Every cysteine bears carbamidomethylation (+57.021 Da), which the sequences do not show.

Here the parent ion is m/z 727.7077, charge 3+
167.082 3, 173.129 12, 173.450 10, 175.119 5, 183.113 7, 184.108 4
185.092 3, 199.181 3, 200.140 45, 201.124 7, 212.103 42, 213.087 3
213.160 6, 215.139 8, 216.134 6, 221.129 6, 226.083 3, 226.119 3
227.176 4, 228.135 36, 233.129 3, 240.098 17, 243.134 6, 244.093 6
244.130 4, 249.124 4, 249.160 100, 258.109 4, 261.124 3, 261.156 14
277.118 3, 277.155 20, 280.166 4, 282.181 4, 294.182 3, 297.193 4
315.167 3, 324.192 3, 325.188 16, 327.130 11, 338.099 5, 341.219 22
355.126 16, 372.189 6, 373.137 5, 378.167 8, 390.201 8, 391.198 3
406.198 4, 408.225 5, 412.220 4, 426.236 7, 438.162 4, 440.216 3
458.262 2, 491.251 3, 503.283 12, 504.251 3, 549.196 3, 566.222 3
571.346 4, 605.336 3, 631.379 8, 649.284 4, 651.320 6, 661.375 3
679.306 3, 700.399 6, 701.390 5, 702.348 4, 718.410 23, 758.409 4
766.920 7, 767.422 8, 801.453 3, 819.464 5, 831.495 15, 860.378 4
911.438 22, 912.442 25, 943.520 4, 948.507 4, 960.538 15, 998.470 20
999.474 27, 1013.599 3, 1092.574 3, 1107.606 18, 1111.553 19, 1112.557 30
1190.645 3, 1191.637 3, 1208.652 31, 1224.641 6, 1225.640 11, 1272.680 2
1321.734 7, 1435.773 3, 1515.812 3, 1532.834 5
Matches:
1. YIEQDPNITFEISKLENK | 99%
Matched intensity: 44%
Source protein: Cytosol non-specific dipeptidase (FN1277, Q8RE49)
Interpreted peaks: 261.156 y2 | 390.201 y3 | 503.283 y4 | 631.379 y5 | 718.410 y6 | 831.495 y7 | 960.538 y8 | 1107.606 y9 | 1208.652 y10 | 1321.734 y11 | 661.375 y11++ | 1435.773 y12 | 1532.834 y13 | 766.920 y13++ | 277.155 b2 | 406.198 b3 | 649.284 b5 | 860.378 b7 | 244.130 y2-NH3 | 372.189 y3-H2O | 700.399 y6-H2O | 701.390 y6-NH3 | 943.520 y8-NH3 | 1190.645 y10-H2O | 1191.637 y10-NH3 | 1515.812 y13-NH3 | 758.409 y13-NH3++ | 249.160 a2 | 325.188 internal PNI | 327.130 internal DPN | 355.126 internal EQD-H2O | 373.137 internal EQD | 378.167 internal TFE | 426.236 internal PNIT | 440.216 internal DPNI | 458.262 internal EISK | 491.251 internal ITFE | 702.348 internal PNITFE | 767.422 y13++ isotope
Likely also present: NLILSPYFSAGNR (2+, m/z 726.39): 175.119 y1 | 228.135 b2 | 341.219 b3 | 504.251 y5 | 651.320 y6 | 801.453 b7 | 911.438 y8 | 998.470 y9 | 1111.553 y10 | 1224.641 y11

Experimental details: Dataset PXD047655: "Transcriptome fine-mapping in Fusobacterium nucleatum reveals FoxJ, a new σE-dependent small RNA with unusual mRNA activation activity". Sample: Fusobacterium nucleatum subsp. nucleatum ATCC 23726. Recorded for this sample: strain: ATCC 23726; material: cells; genome: NZ_CP028109.1. The protease used was trypsin. Fragmentation: HCD; instrument: Orbitrap Fusion.